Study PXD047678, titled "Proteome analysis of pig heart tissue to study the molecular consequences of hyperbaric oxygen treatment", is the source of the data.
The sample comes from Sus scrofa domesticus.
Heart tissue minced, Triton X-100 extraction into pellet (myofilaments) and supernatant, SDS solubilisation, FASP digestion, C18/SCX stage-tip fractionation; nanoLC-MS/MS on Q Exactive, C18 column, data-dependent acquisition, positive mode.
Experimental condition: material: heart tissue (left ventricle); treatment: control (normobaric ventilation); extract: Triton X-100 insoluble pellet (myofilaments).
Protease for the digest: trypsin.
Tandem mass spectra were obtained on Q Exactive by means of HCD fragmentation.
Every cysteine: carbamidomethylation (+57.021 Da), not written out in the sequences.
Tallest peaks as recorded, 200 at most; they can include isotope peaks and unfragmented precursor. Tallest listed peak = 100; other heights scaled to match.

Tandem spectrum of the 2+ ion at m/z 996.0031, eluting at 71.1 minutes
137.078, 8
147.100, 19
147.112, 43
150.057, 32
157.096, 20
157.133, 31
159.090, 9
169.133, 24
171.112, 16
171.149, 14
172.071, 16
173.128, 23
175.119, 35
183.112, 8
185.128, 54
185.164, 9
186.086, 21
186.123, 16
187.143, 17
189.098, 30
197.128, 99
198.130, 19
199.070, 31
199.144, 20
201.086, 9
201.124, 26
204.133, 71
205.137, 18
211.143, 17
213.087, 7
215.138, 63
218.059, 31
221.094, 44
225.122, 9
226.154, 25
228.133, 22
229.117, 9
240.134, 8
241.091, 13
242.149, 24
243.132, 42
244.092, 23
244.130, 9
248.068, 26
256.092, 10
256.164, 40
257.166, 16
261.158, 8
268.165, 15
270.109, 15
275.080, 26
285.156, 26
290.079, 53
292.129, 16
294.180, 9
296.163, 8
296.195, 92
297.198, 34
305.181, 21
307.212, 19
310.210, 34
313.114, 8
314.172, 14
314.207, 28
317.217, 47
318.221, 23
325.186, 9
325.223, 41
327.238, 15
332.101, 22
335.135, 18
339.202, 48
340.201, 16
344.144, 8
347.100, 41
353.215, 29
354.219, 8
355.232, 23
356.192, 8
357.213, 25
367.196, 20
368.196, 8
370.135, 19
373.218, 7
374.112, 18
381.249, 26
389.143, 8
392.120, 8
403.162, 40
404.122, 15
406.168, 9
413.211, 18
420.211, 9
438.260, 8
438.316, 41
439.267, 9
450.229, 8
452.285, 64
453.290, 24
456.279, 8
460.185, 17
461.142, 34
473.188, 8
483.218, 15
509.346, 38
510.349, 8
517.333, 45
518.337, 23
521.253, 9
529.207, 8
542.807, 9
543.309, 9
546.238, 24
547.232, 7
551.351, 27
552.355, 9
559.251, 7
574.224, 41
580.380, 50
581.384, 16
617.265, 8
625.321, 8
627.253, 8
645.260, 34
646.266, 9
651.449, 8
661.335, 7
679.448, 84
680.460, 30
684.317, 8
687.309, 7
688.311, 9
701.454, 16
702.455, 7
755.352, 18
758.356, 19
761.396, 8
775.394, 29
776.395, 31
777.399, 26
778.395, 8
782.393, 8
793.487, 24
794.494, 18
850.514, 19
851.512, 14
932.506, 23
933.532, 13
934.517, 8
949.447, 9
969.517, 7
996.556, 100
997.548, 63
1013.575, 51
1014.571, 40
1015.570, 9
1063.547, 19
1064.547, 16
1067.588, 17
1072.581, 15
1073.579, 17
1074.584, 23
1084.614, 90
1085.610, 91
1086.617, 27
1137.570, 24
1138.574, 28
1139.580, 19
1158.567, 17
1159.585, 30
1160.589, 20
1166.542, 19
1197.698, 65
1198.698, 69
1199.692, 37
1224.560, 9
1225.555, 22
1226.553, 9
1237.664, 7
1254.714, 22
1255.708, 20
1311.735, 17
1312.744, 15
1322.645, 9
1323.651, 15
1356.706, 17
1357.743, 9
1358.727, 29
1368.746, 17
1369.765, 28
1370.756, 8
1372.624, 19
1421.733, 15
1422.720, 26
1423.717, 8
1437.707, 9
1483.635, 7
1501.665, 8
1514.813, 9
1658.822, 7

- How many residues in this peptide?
  20 residues long.

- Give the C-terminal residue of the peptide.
  Methionine, M.

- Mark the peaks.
  150.06: y1
221.09: y2
226.15: b2
325.22: b3
509.35: b5
580.38: b6
679.45: b7
793.49: b8
850.51: b9
1013.58: b10
1084.61: b11
542.81: b11^2
1197.70: b12
1254.71: b13
1311.74: b14
1368.75: b15
307.21: b3-H2O
1067.59: b11-NH3
651.45: a7
172.07: int(GGG)
228.13: int(LGG)
242.15: int(AAV)
256.16: int(IAA)
275.08: int(GGC)
285.16: int(AVN)
292.13: int(GYA)
310.21: int(PVI)
314.17: int(ELA)
332.10: int(GGGC)
335.14: int(NGY)
347.10: int(GCE)
355.23: int(VIAA)
356.19: int(AAVN)
381.25: int(PVIA)
403.16: int(CEL)
404.12: int(GGCE)
406.17: int(NGYA)
452.29: int(PVIAA)
460.19: int(GCEL)
551.35: int(PVIAAV)
257.17: int(IAA) 13C
453.29: int(PVIAA) 13C
510.35: b5 13C
543.31: b11^2 13C
552.36: int(PVIAAV) 13C
581.38: b6 13C
794.49: b8 13C
851.51: b9 13C
1014.57: b10 13C
1015.57: b10 13C2
1085.61: b11 13C
1086.62: b11 13C2
1198.70: b12 13C
1199.69: b12 13C2
1255.71: b13 13C
1312.74: b14 13C

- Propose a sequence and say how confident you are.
  KPVIAAVNGYALGGGCELAM - 99%

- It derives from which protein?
  Enoyl-CoA hydratase, mitochondrial (A0A8D0VUG3), residues 166 to 185; it is shared, with other genes numbering 10.

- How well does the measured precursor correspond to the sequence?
  We calculate m/z 996.0081, so the error is -5.0 ppm.

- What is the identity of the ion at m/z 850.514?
  m/z 850.514, ion b9, the first 9 residues (KPVIAAVNG), charge 1+.

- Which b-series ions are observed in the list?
  b2, b3, b5, b6, b7, b8, b9, b10, b11, b12, b13, b14 and b15.